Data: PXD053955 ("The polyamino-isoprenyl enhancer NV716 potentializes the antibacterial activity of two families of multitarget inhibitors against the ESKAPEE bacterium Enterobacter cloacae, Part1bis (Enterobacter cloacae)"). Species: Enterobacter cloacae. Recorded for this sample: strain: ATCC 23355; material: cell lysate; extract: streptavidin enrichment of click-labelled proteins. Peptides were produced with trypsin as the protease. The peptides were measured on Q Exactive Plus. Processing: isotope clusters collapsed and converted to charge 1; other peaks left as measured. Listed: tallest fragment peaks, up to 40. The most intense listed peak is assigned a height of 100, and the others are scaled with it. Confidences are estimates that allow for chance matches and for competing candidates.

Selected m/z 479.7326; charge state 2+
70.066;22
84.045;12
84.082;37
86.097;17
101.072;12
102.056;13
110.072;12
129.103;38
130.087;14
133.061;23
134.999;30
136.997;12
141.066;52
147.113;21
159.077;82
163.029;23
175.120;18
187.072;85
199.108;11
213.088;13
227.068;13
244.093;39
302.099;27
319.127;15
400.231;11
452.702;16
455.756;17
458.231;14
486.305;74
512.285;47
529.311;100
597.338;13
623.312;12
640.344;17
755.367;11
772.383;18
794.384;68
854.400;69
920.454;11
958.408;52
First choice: GEDQPNK[Carbamyl]K [0.90]
Mods: carbamylation on K7
Elemental formula: C38H63N13O16
Calculated mass: 957.4516 Da
Error: -1.0 ppm
Intensity explained: 45%
Backbone bonds with an ion: 4 of 7
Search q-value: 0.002
Precursor neutral mass: 957.451 Da
Residues the ladder does not order: G1-E2, P5-K7
Peaks accounted for:
m/z 70.066: imm P
m/z 84.045: imm E-H2O
m/z 84.082: imm K-NH3
m/z 101.072: imm Q
m/z 102.056: imm E
m/z 129.103: y1-H2O
m/z 130.087: y1-NH3
m/z 147.113: y1
m/z 159.077: a2
m/z 187.072: b2
m/z 302.099: b3
m/z 512.285: y4-NH3
m/z 529.311: y4
m/z 640.344: y5-NH3
m/z 755.367: y6-NH3